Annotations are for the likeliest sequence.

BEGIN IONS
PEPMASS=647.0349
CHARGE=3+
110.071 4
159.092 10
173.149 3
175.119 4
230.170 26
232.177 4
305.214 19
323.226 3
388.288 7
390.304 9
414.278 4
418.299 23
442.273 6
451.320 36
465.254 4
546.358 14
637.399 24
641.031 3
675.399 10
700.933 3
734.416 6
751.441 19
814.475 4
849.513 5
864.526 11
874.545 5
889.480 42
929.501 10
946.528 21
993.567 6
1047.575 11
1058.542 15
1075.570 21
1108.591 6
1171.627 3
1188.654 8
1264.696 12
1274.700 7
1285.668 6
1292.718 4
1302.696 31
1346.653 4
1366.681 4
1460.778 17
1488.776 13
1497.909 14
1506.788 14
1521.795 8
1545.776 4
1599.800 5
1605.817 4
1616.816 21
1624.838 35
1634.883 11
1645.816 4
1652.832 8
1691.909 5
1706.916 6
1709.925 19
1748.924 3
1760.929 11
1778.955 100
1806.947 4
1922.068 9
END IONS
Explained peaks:
159.092	Imm-W
305.214	intact tag
390.304	a1
418.299	b1
451.320	y1
465.254	b5-NH3++
546.358	b2
637.399	y2
641.031	p-H2O+++
675.399	b3
734.416	y3-NH3
751.441	y3
814.475	b4-NH3
864.526	y4
929.501	b5-NH3
946.528	b5
993.567	y5
1047.575	a6
1058.542	b6-NH3
1075.570	b6
1108.591	y6
1171.627	b7-NH3
1188.654	b7
1264.696	y7
1274.700	a8
1285.668	b8-NH3
1302.696	b8
1460.778	a9
1488.776	b9
1521.795	y9
Best match: [TMTpro]-IQERDELNWK[TMTpro], firm
Modifications: a TMTpro tag on the N-terminus and a TMTpro tag on K10
Molecular formula: C74[13C]14H141N19[15N]4O25
Calculated monoisotopic mass: 1938.0820 Da
Bonds covered: 9 of 9
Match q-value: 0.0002
Source protein: Alpha-2-macroglobulin receptor-associated protein (Lrpap1, P55302)
Taxon: Mus musculus
Measured neutral mass: 1938.083 Da
Order not fixed by the main ion series: none

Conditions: The sample was sourced from Mus musculus. Sample details: strain: C57BL/6J; genotype: wild type; mixed in run: ages 6, 15, 24 and 30 months. Protein digestion was performed with trypsin. The mass spectrometer was Orbitrap Fusion Lumos.